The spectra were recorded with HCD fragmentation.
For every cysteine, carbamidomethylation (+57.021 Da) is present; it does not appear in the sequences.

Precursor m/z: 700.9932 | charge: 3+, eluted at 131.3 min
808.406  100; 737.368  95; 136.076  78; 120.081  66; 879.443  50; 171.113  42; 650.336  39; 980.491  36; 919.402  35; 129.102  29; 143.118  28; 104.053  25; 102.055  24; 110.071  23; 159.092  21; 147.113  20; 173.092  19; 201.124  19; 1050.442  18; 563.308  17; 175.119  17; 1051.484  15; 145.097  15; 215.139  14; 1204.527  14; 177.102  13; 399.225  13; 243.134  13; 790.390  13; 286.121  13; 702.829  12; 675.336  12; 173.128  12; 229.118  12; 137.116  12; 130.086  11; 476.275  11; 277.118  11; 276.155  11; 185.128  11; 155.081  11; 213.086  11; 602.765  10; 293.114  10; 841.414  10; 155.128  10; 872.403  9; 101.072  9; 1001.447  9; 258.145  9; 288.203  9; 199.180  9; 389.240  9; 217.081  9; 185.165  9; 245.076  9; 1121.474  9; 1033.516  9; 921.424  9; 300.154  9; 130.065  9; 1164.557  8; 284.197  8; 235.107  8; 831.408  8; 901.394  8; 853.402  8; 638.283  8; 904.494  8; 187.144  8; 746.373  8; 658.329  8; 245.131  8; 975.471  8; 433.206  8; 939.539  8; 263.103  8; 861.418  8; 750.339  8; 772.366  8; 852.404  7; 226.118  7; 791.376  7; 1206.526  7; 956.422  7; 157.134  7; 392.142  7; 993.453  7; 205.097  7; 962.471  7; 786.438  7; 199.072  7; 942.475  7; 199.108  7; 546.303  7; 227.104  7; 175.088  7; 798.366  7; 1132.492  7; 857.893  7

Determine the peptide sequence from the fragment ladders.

The precursor at m/z 700.9932, charge 3+, has a neutral mass of 2099.958 Da.

In the y series, reading runs from the C-terminus and begins at water plus a proton (19.018):
y1 147.113: +128.095 = K
y2 276.155: +129.042 = E
y3 389.240: +113.085 = L/I
y4 476.275: +87.035 = S
y5 563.308: +87.033 = S
y6 650.336: +87.028 = S
y7 737.368: +87.032 = S
y8 808.406: +71.038 = A
y9 879.443: +71.037 = A
y10 980.491: +101.048 = T
Remainder from the last y ion to MH+: 1120.47 = a gap, not read here

b ions: N-terminus first, starting mass one proton (1.007):
b2 171.113: +170.106 = possibly A + V, or G + L/I
b3 284.197: +113.084 = L/I
b4 399.225: +115.028 = D
b6 675.336: +276.111 = possibly E + F
b8 919.402: +244.066 = possibly D + E
b9 1050.442: +131.040 = M
b10 1121.474: +71.032 = A

Together the steps give {170.106}LD{276.111}{244.066}MATAASSSSLEK, with each open stretch written as its mass. L = Leu or Ile.

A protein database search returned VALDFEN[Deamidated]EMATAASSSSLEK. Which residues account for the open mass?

VA accounts for the 170.106 gap (calc. 170.106).
FE accounts for the 276.111 gap (calc. 276.111).
N[Deamidated]E accounts for the 244.066 gap (calc. 244.070).
Total: 2099.957 Da calculated, 2099.958 Da from the precursor.

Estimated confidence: 99%
Annotation: 808.406 [y(8)+]; 737.368 [y(7)+]; 120.081 [imm(F)]; 879.443 [y(9)+]; 171.113 [b(2)+]; 650.336 [y(6)+]; 980.491 [y(10)+]; 919.402 [b(8)+]; 129.102 [y(1)-H2O+]; 143.118 [a(2)+]; 104.053 [imm(M)]; 102.055 [imm(E)]; 147.113 [y(1)+]; 173.092 [int AT]; 201.124 [int SL]; 1050.442 [b(9)+]; 563.308 [y(5)+]; 145.097 [int AT-CO]; 215.139 [int LE-CO]; 1204.527 [b(11)-H2O+]; 399.225 [b(4)+]; 243.134 [int LE]; 790.390 [y(8)-H2O+]; 675.336 [b(6)+]; 173.128 [int SL-CO]; 229.118 [int LD]; 130.086 [y(1)-NH3+]; 476.275 [y(4)+]; 277.118 [int FE]; 276.155 [y(2)+]; 185.128 [int AL]; 155.081 [int AT-H2O]; 1001.447 [y(19)++]; 258.145 [y(2)-H2O+]; 389.240 [y(3)+]; 217.081 [int EN[Deamidated]-CO]; 245.076 [int EN[Deamidated]]; 1121.474 [b(10)+]; 1033.516 [y(11)-H2O+]; 300.154 [int ALD]; 1164.557 [y(12)-H2O+]; 284.197 [b(3)+]; 235.107 [int DF-CO]; 901.394 [b(8)-H2O+]; 263.103 [int DF]; 791.376 [y(8)-NH3+]; 157.134 [int AL-CO]; 392.142 [int DFE]; 962.471 [y(10)-H2O+]